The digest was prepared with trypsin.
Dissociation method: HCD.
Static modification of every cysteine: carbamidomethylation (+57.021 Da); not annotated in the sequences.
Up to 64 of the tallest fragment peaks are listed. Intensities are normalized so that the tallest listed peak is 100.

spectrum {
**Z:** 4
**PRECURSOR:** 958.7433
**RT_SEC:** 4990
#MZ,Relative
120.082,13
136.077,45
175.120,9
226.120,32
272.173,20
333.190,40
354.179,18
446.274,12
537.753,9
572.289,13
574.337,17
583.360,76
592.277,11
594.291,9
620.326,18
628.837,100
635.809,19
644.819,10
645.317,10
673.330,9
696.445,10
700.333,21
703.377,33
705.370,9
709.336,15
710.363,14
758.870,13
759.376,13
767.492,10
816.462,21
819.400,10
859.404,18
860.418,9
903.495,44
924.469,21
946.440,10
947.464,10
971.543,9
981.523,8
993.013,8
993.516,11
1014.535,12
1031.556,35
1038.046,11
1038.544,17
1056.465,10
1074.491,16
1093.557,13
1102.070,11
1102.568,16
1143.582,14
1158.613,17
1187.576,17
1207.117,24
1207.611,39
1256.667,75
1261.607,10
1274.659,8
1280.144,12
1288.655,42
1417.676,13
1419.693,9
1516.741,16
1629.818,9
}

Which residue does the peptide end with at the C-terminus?
Arginine, R.

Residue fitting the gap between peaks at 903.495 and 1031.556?
Measured gap 128.061 versus residue mass 128.059: a match to glutamine (Q).

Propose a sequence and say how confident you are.
ASLHYTGESQLTEVLQNLGKDQYPQQSLEQIGTR - near certain, 99%

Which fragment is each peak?
175.120 → y1
333.190 → y3
446.274 → y4
574.337 → y5
703.377 → y6
816.462 → y7
903.495 → y8
1031.556 → y9
1256.667 → y11
628.837 → y11++
710.363 → y12++
924.469 → y16++
1038.046 → y18++
1102.070 → y19++
1158.613 → y20++
572.289 → b5
673.330 → b6
859.404 → b8
946.440 → b9
1074.491 → b10
537.753 → b10++
1187.576 → b11
594.291 → b11++
644.819 → b12++
1417.676 → b13
709.336 → b13++
1516.741 → b14
758.870 → b14++
1629.818 → b15
993.013 → b18++
1207.117 → b22++
1288.655 → b23++
1014.535 → y9-NH3
620.326 → y11-NH3++
1093.557 → y19-NH3++
1056.465 → b10-H2O
635.809 → b12-H2O++
700.333 → b13-H2O++
1280.144 → b23-NH3++
226.120 → int. PQ
354.179 → int. PQQ
136.077 → Y immonium
645.317 → b12++ isotope
759.376 → b14++ isotope
993.516 → b18++ isotope
1038.544 → y18++ isotope
1102.568 → y19++ isotope
1207.611 → b22++ isotope

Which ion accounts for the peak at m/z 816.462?
Ion y7 is the peak at m/z 816.462: the last 7 residues (LEQIGTR), charge 1+.

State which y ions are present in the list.
y1, y3, y4, y5, y6, y7, y8, y9, y11, y12, y16, y18, y19 and y20.

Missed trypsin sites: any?
1, on the C-terminal side of K20.